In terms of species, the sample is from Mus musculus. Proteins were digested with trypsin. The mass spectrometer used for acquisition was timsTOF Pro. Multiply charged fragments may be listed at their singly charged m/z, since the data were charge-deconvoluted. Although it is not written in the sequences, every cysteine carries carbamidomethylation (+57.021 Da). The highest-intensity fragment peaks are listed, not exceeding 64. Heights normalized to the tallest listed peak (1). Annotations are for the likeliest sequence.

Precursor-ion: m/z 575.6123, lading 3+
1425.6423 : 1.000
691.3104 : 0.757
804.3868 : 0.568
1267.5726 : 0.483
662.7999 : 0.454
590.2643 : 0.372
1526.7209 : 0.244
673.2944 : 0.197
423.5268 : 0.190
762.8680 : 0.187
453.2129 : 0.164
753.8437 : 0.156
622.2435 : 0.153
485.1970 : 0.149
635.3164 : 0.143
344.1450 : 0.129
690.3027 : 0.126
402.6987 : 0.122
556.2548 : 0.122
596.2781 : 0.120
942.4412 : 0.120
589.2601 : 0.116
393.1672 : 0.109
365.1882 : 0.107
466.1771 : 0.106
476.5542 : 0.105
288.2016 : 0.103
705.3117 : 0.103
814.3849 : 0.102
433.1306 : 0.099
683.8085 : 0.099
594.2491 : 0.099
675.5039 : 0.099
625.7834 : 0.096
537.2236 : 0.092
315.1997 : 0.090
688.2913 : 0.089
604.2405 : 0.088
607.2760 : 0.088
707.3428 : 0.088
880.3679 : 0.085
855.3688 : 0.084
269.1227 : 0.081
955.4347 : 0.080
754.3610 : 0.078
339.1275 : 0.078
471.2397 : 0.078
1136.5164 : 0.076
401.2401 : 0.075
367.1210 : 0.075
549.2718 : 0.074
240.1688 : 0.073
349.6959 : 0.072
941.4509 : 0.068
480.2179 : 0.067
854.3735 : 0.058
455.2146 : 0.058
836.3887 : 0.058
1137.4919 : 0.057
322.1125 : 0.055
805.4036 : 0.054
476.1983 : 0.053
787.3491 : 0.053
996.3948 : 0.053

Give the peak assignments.
y12 at 1425.6423, y5 at 691.3104, y6 at 804.3868, y10 at 1267.5726, y11 2+ at 662.7999, y4 at 590.2643, y5-H2O at 673.2944, y13 2+ at 762.8680, y3 at 453.2129, y13-H2O 2+ at 753.8437, y6 2+ at 402.6987, internal-NHI at 365.1882, y10-NH3 2+ at 625.7834, y13-NH3 2+ at 754.3610, y7 2+ at 471.2397, b4 at 401.2401, y7 at 941.4509, internal-DNHI at 480.2179

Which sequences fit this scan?
SLVTGPDNHITHYDR
How sure: near certain

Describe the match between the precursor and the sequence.
m/z (calc) = 575.6165; error = -7.4 ppm.

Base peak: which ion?
You are looking at y12 at m/z 1425.6423, which corresponds to the last 12 residues (TGPDNHITHYDR), charge 1+.

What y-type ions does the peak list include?
y3, y4, y5, y6, y7, y10, y11, y12 and y13.

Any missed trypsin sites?
Missed sites: 0.